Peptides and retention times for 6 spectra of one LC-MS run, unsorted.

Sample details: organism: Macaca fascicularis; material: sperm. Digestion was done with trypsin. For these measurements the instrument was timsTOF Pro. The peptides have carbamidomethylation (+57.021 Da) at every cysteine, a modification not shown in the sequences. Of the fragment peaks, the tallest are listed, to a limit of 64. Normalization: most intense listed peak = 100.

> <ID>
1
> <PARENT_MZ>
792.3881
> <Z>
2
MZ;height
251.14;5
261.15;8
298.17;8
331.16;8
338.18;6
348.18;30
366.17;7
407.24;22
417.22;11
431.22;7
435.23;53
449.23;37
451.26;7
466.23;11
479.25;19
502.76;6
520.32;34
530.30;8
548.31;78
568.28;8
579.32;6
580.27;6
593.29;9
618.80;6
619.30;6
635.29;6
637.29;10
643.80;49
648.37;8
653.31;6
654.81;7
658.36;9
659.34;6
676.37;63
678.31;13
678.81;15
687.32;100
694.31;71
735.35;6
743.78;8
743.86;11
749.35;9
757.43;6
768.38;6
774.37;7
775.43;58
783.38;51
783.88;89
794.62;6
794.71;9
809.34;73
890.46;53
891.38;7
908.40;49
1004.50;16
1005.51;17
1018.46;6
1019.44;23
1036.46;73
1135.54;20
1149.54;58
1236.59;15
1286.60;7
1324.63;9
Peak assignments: 687.32 [y13++]; 783.88 [parent-NH3++]; 548.31 [b5]; 809.34 [y8]; 1036.46 [y10]; 694.31 [y7]; 676.37 [b6]; 1149.54 [y11]; 775.43 [b7]; 435.23 [b4]; 890.46 [b8]; 783.38 [parent-H2O++]; 908.40 [y9]; 643.80 [y12++]; 449.23 [y4]; 520.32 [a5]; 348.18 [y3]; 1019.44 [y10-NH3]; 407.24 [a4]; 1135.54 [b11]; 1005.51 [b10 isotope]; 1004.50 [b10]; 1236.59 [b12]; 678.81 [y13-NH3++]; 678.31 [y13-H2O++]; 466.23 [internal SHLQ]; 743.86 [y14++]; 417.22 [b4-H2O]; 637.29 [y6]; 658.36 [b6-H2O]; 568.28 [b11++]; 648.37 [a6]; 298.17 [b3]; 261.15 [y2]; 331.16 [y3-NH3]; 530.30 [b5-H2O]; 451.26 [internal LSHL]; 431.22 [y4-H2O]; 1286.60 [y12]; 891.38 [y9-NH3]; 1018.46 [y10-H2O]; 619.30 [b12++ isotope]; 735.35 [y14-NH3++]; 580.27 [y5]; 618.80 [b12++]; 635.29 [y12-NH3++]; 338.18 [internal LSH]; 653.31 [b13-H2O++]; 757.43 [b7-H2O]; 502.76 [b10++]
Proposed peptides:
1. PLSHLQVDGGMTSNK	0.99
Recorded at 40.7 min

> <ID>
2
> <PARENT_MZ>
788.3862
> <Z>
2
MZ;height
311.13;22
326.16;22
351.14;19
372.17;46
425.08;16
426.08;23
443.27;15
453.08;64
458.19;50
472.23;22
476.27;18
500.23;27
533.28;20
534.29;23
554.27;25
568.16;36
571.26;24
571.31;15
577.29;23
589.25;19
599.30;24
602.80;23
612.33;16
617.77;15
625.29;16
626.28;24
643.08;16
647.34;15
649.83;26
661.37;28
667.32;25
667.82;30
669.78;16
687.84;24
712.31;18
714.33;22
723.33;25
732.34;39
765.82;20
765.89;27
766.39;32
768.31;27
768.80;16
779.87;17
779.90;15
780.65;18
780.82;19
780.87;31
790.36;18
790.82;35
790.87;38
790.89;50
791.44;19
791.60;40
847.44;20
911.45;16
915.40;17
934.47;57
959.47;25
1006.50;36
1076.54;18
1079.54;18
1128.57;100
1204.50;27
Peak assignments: 934.47 [y8]; 458.19 [internal EEQA]; 372.17 [b3]; 667.82 [y12++ isotope]; 661.37 [y5]; 500.23 [b4]; 667.32 [y12++]; 723.33 [y13-NH3++]; 571.26 [b5]; 602.80 [y11++]; 533.28 [y4]; 847.44 [y7]; 712.31 [b7-NH3]; 1076.54 [y10]; 779.87 [parent-NH3++]; 915.40 [b9]; 625.29 [b6-NH3]
Proposed peptides:
1. LEEQAASADKPNFR	0.99
Recorded at 10.1 min

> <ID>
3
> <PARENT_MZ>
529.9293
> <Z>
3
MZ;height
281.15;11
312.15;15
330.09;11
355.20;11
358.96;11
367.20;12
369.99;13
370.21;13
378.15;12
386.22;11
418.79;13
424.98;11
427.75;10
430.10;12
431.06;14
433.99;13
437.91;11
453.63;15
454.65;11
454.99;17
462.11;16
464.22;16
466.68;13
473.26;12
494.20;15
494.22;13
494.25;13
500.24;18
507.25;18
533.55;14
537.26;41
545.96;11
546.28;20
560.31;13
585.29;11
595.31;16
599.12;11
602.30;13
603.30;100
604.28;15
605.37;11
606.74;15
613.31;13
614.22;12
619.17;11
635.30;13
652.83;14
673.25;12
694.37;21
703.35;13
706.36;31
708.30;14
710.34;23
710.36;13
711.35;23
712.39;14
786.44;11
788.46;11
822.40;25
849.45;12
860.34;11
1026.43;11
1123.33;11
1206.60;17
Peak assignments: 603.30 [y10++]; 694.37 [y6-H2O]; 500.24 [y4]; 595.31 [y5-H2O]; 312.15 [internal PDV]; 712.39 [y6]; 652.83 [y11++]; 710.36 [y12++]; 494.22 [internal PQMH]; 602.30 [b11++]; 367.20 [y3-H2O]; 849.45 [y7]
Proposed peptides:
1. APDVPQMHVIDHTK	0.99
Recorded at 48.4 min

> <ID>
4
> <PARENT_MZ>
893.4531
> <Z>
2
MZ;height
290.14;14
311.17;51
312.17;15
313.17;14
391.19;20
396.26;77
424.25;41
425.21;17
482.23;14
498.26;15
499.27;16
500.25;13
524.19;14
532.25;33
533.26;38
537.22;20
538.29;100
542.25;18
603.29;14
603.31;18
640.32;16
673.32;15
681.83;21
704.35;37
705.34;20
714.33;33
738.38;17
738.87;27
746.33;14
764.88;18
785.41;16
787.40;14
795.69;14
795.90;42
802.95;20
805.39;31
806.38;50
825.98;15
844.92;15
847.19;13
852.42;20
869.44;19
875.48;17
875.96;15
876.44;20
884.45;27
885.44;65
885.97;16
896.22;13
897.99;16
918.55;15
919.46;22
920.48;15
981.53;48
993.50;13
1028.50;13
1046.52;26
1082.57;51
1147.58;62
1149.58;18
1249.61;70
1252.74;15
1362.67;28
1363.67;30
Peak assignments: 538.29 [b5]; 396.26 [a4]; 1147.58 [y10]; 311.17 [b3]; 1082.57 [b10]; 981.53 [b9]; 424.25 [b4]; 704.35 [y6]; 532.25 [y4]; 805.39 [y7]; 1363.67 [y12 isotope]; 1362.67 [y12]; 884.45 [parent-H2O++]; 738.87 [y13++ isotope]; 1046.52 [y9]; 681.83 [y12++]; 738.38 [y13++]; 312.17 [y2]; 673.32 [y12-NH3++]; 844.92 [y15++]; 603.29 [y5]; 1028.50 [y9-H2O]
Proposed peptides:
1. PVNINTTQITTAYGHR	0.99
Recorded at 53.6 min

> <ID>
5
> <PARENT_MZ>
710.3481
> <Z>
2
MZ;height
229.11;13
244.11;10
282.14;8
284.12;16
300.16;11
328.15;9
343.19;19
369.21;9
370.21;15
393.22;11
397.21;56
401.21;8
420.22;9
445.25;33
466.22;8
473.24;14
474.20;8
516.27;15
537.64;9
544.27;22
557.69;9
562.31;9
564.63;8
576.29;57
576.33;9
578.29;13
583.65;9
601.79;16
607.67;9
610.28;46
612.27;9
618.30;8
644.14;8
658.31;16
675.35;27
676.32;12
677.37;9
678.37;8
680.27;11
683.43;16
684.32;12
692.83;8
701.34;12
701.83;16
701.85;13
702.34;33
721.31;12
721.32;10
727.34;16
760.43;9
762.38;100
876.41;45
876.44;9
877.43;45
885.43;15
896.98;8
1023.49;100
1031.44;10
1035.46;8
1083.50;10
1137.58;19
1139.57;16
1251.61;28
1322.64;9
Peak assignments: 1023.49 [y9]; 762.38 [y7]; 576.29 [y5]; 397.21 [b4]; 445.25 [y4]; 1251.61 [y11]; 675.35 [y6]; 544.27 [b5]; 727.34 [b7-H2O]; 284.12 [b3]; 658.31 [b6]; 516.27 [a5]; 701.85 [parent-NH3++]; 701.34 [parent-H2O++]; 1322.64 [y12]; 876.44 [y8]
Proposed peptides:
1. PADLFNSVMNVGR	0.99
Recorded at 80.4 min

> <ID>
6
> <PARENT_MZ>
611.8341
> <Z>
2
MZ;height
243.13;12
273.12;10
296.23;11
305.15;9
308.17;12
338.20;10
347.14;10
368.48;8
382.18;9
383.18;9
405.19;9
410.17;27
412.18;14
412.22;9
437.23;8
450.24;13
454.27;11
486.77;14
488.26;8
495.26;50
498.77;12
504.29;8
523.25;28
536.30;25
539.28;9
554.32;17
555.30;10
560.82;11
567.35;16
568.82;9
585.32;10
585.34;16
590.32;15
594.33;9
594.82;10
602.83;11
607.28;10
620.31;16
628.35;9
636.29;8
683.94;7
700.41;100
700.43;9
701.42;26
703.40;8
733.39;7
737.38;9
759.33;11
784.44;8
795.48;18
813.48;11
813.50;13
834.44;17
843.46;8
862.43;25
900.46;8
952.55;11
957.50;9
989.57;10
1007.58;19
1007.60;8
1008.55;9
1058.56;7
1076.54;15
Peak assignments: 700.41 [y6]; 495.26 [a5]; 523.25 [b5]; 410.17 [b4]; 862.43 [b8]; 795.48 [y7-H2O]; 834.44 [a8]; 620.31 [b6]; 585.34 [y5-H2O]; 813.50 [y7]; 308.17 [internal GHL]; 602.83 [parent-H2O++]; 273.12 [b3]; 989.57 [y9-H2O]; 382.18 [a4]; 957.50 [b9-H2O]; 488.26 [b9++]; 504.29 [y9++]; 1007.60 [y9]; 733.39 [b7]; 1058.56 [b10-H2O]
Proposed peptides:
1. SQGHLPIELTK	0.99
Recorded at 20.9 min